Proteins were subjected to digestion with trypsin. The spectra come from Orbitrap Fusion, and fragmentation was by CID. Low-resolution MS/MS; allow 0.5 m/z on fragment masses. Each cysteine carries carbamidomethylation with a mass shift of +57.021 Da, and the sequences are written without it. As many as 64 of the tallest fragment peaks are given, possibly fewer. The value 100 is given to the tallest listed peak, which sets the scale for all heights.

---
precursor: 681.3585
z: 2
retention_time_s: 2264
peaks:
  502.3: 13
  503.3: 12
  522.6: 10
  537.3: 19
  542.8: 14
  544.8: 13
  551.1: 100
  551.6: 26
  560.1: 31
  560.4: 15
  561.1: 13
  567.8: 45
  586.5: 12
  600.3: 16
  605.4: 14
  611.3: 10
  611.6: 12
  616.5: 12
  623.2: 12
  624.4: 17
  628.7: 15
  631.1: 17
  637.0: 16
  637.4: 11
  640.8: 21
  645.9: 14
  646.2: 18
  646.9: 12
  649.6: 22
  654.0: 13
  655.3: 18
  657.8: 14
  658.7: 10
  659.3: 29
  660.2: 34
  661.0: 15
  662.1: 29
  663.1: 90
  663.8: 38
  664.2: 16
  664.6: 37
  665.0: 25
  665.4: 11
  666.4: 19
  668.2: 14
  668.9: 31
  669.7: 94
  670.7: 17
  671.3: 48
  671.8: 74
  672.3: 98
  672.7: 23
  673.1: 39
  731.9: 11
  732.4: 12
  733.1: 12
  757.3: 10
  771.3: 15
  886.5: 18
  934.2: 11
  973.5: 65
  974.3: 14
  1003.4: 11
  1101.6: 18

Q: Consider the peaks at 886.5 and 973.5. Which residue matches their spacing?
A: The observed gap, 87.0, agrees with the residue mass of serine (S), 87.0.

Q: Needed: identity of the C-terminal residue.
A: Residue: lysine (K).

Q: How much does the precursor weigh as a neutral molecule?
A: Taking the proton mass 1.00728 off the m/z and then multiplying by 2 gives 1360.702 Da.

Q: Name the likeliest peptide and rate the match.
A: FIKSEGYGGLYK (confidence 98%)

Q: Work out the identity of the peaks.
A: y5 (537.3), y7 (757.3), y8 (886.5), y9 (973.5), y10 (1101.6), b5 (605.4), prec-H2O^2 (672.3), y9 isotope (974.3)

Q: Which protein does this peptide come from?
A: Mitochondrial phosphate carrier protein 3, mitochondrial (MPT3, Q9FMU6), residues 220 to 231.